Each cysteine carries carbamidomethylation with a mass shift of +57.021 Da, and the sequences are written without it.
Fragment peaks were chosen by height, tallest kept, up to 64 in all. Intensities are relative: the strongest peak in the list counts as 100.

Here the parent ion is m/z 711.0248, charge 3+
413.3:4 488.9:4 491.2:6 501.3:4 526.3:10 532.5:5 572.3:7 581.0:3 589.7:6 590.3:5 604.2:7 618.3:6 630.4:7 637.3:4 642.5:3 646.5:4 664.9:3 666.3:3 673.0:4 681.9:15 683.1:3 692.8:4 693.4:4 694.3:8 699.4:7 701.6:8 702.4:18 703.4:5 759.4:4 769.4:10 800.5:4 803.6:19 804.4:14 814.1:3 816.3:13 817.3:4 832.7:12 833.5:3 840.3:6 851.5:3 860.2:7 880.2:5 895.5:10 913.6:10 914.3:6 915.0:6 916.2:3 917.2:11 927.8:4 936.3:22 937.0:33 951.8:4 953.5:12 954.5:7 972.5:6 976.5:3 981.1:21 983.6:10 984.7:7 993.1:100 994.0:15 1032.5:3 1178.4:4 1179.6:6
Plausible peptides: {"AVELINEAIDSCDAEQLLK": 0.99}
PTMs: only the fixed ones; Molecular formula: C90H151N23O34S; Calculated monoisotopic mass: 2130.0515 Da; Intensity explained: 44%; Cleavages seen: 11 of 18
Ion assignments: 413.3 -> b4, 501.3 -> y4, 526.3 -> b5, 630.4 -> y5, 646.5 -> y11^2+, 681.9 -> y12^2+, 769.4 -> b7, 803.6 -> y14^2+, 816.3 -> b15^2+ or y7, 936.3 -> b17^2+, 953.5 -> b9, 954.5 -> b9 M+1, 976.5 -> y8, 981.1 -> y17^2+, 993.1 -> b18^2+, 1178.4 -> y10

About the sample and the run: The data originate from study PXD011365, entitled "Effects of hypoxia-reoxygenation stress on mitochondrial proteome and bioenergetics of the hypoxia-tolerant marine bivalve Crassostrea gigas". The sample material stems from Magallana gigas. Recorded for this sample: material: gill mitochondria; extract: phosphoprotein-enriched mitochondrial proteins. enzyme=trypsin. Fragment masses are of low resolution, good to about 0.5 m/z.